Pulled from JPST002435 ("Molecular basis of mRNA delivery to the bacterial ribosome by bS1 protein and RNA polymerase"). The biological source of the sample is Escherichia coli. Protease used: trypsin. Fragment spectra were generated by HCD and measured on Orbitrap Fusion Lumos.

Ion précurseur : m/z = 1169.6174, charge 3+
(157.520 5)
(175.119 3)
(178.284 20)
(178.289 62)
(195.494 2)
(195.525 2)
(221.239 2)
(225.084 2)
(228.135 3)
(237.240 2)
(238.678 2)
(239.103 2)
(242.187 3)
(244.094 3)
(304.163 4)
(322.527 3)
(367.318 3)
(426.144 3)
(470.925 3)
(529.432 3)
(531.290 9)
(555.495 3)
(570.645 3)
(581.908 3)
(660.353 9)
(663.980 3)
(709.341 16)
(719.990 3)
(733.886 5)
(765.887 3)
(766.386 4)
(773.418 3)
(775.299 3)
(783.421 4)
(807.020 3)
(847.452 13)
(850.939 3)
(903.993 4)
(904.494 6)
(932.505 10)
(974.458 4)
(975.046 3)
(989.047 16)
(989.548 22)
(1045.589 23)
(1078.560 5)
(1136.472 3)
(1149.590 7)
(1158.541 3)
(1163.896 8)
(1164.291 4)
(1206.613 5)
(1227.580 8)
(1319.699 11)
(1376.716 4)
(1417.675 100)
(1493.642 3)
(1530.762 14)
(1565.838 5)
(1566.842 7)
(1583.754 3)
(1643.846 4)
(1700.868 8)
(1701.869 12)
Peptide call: VSGDIHNIELAGIFVQIGLLPNTNW(diox)LEGAVER (confidence 40%); else other (confidence 60%)
Peak annotations:
ion	m/z
y1	175.119
y2	304.163
y5	531.290
y7	773.418
y12	1417.675
y12^2+	709.341
y13	1530.762
y13^2+	765.887
y14	1643.846
y15	1700.868
y15^2+	850.939
b10	1078.560
b11	1149.590
b12	1206.613
b13	1319.699
b13^2+	660.353
b14^2+	733.886
b15	1565.838
b15^2+	783.421
b16^2+	847.452
b17^2+	903.993
b18^2+	932.505
b19^2+	989.047
b20^2+	1045.589
y8-17	974.458
NI internal	228.135
y13^2+ isotope	766.386
b17^2+ isotope	904.494
b19^2+ isotope	989.548
b15 isotope	1566.842
y15 isotope	1701.869